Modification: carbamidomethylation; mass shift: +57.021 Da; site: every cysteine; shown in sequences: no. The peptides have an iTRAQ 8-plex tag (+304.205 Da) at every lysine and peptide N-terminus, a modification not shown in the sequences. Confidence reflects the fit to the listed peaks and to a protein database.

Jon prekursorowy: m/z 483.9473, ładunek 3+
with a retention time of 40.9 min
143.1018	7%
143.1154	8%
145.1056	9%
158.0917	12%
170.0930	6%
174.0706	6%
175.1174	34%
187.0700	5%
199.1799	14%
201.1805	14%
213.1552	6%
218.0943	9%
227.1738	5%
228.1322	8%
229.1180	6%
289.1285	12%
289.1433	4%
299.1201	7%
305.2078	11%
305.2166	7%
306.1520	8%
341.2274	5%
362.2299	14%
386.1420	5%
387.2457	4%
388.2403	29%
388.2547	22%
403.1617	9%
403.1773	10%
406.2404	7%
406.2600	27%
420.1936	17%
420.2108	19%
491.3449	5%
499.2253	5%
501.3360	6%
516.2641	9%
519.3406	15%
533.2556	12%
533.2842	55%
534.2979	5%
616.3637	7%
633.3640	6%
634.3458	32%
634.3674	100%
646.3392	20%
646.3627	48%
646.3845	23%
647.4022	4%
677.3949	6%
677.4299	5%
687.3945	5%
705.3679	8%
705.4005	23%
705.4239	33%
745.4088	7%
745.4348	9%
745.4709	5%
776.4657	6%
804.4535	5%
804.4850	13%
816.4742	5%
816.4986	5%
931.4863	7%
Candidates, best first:
1. TLDAVLLNMR [99%]
Modified residues: only the fixed ones | Formula: C56[13C]7H112N17[15N]O18S | Error: -8.8 ppm | Explained intensity: 56% | Backbone bonds with an ion: 9 of 9 | Residues whose order the peaks leave open: none
Peak labels: 175.1174 y1 +R | 306.1520 y2 +M | 420.2108 y3 +N | 533.2842 y4 +L | 646.3627 y5 +L | 745.4348 y6 +V | 816.4742 y7 +A | 931.4863 y8 +D | 406.2600 b1 +T | 519.3406 b2 +L | 634.3674 b3 +D | 705.4005 b4 +A | 804.4850 b5 +V | 158.0917 y1-NH3 | 289.1285 y2-NH3 | 403.1773 y3-NH3 | 516.2641 y4-NH3 | 501.3360 b2-H2O | 616.3637 b3-H2O | 687.3945 b4-H2O | 491.3449 a2 | 187.0700 int DA | 199.1799 int LL-CO | 213.1552 int VL | 227.1738 int LL | 228.1322 int LN | 229.1180 int LD | 305.2078 cleaved tag

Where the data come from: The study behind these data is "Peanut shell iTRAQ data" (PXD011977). The sample was obtained from Arachis hypogaea. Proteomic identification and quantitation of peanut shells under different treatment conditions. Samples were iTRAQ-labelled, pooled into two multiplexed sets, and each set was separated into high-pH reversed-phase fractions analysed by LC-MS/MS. Experimental condition: run type: fraction series; material: shell; extract: high-pH reversed-phase peptide fraction; itraq channels: mixed treatment conditions. Enzyme used for proteolysis: trypsin. Spectra were acquired on TripleTOF 5600.